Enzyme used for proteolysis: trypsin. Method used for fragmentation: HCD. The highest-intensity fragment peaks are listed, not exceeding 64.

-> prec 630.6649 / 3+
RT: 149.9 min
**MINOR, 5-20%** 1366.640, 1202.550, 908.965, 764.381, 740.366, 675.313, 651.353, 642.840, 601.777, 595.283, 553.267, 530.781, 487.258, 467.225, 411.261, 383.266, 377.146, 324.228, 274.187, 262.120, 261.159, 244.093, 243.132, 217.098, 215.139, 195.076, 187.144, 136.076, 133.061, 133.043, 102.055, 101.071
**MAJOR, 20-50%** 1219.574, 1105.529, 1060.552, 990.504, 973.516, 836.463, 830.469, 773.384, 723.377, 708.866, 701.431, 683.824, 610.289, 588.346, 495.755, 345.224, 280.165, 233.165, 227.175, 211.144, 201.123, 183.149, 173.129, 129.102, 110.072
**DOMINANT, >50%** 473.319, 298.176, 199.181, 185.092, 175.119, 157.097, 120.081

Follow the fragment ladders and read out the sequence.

For precursor m/z 630.6649 and charge 3+: neutral mass 1888.973 Da.

y ladder, read from the C-terminal end, beginning with water plus a proton (19.018):
y1 175.119: +156.101 = R
y2 274.187: +99.068 = V
y3 345.224: +71.037 = A
y4 473.319: +128.095 = K
y5 588.346: +115.027 = D
y6 701.431: +113.085 = L/I
y7 830.469: +129.038 = E
y8 990.504: +160.035 = C(+57.02)
y9 1105.529: +115.025 = D
y10 1219.574: +114.045 = N
y11 1366.640: +147.066 = F
What remains between the final y ion and the whole peptide (MH+)? 523.34 = an unassigned stretch

b ladder, read from the N-terminal end, beginning with a proton (1.007):
b2 185.092: +184.085 = a gap that could be P + S
b3 298.176: +113.084 = L/I
b4 411.261: +113.085 = L/I

From b 411.261, y 1366.640 and the neutral mass: 113.09 = L/I

Result: [184.085]LLLFNDC[Carbamidomethyl]ELDKAVR, incomplete where a mass is shown. Any L could be I.

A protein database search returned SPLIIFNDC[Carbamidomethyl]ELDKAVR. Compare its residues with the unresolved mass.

- SP: calculated 184.085, observed 184.085
Calculated mass 1888.972 Da; observed 1888.973 Da.

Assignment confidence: very strong
Marked peaks: b3 = 298.176 | Imm-F = 120.081 | a2 = 157.097 | y4 = 473.319 | b2 = 185.092 | internal-LI-28 = 199.181 | y1 = 175.119 | y11(2+) = 683.824 | y6 = 701.431 | y5 = 588.346 | internal-LI = 227.175 | y8 = 990.504 | internal-IF-28 = 233.165 | y9 = 1105.529 | internal-PL-28 = 183.149 | y10 = 1219.574 | internal-PL = 211.144 | y7 = 830.469 | y3 = 345.224 | y10(2+) = 610.289 | y8(2+) = 495.755 | b3-18 = 280.165 | b13(2+) = 773.384 | b4 = 411.261 | y11 = 1366.640 | y12(2+) = 740.366 | y9(2+) = 553.267 | internal-FND = 377.146 | a4 = 383.266 | internal-IF = 261.159 | y2 = 274.187 | internal-FN = 262.120 | Imm-E = 102.055 | internal-PLI = 324.228 | internal-EL-28 = 215.139 | y10-17(2+) = 601.777 | y11-17(2+) = 675.313 | internal-EL = 243.132 | b13-18(2+) = 764.381 | y10-17 = 1202.550 | Imm-C(cam) = 133.043